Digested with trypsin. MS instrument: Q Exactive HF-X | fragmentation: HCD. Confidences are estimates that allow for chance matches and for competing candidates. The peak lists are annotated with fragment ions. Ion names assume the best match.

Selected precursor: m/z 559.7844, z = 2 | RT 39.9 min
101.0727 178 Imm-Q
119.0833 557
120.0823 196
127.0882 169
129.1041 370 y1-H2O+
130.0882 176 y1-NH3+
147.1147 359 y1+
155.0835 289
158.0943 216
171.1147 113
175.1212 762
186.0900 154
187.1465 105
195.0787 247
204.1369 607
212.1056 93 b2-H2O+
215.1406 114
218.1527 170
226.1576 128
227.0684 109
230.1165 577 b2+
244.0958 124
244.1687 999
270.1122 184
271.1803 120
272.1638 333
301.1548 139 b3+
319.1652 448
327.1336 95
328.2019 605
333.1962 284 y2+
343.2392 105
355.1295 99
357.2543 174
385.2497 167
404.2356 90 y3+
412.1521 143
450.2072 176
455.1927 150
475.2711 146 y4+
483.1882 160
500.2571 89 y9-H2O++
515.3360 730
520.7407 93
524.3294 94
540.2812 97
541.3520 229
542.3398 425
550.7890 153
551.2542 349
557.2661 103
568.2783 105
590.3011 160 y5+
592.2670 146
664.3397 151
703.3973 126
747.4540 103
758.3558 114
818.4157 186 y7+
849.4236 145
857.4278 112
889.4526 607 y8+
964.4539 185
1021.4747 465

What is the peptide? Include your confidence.
1. TQADIDAAWK, 0.99